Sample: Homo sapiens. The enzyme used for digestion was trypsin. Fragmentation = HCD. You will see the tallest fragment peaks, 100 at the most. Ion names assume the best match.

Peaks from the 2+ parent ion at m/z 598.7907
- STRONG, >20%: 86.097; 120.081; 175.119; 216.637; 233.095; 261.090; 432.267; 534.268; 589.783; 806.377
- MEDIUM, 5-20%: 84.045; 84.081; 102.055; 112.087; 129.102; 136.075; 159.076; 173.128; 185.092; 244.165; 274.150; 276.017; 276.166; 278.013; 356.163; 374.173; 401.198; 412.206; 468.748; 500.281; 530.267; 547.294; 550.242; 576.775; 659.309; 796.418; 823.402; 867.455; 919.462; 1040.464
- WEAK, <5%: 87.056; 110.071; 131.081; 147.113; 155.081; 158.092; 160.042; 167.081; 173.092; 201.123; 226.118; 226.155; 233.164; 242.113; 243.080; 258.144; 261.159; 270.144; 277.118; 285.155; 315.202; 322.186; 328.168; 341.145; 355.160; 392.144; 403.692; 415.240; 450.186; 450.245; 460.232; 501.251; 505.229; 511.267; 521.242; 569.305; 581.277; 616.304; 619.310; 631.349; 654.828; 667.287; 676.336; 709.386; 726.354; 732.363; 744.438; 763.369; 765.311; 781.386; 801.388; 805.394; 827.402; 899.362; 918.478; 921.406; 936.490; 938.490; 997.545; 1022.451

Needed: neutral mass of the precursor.
1195.567 Da, calculated as (m/z − 1.00728) × 2.

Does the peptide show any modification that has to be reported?
No, none.

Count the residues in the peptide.
Its length is 9 residues.

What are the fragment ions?
- 84.045: immonium E-H2O
- 86.097: immonium L/I
- 102.055: a1
- 112.087: immonium R-NH3
- 120.081: immonium F
- 158.092: y1-NH3
- 175.119: y1
- 233.095: a2
- 233.164: internal-LF-CO
- 243.080: b2-H2O
- 261.090: b2
- 261.159: internal-LF
- 274.150: y4²⁺
- 276.166: y2
- 277.118: internal-FE
- 356.163: b3-H2O
- 374.173: b3
- 392.144: internal-FED
- 403.692: y6-NH3²⁺
- 412.206: y6²⁺
- 415.240: y3-NH3
- 432.267: y3
- 460.232: y7-NH3²⁺
- 468.748: y7²⁺
- 505.229: internal-LFED
- 521.242: b4
- 530.267: y4-NH3
- 534.268: y8²⁺
- 547.294: y4
- 589.783: parent-H2O²⁺
- 659.309: y5-NH3
- 676.336: y5
- 765.311: b6
- 805.394: y6-H2O
- 806.377: y6-NH3
- 823.402: y6
- 918.478: y7-H2O
- 919.462: y7-NH3
- 921.406: b7
- 936.490: y7
- 1022.451: b8

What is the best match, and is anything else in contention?
#1 EMLFEDRTR, 0.99

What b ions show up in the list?
b2, b3, b4, b6, b7 and b8.

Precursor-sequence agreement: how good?
The calculated m/z comes out at 598.7901, for an error of +1.1 ppm.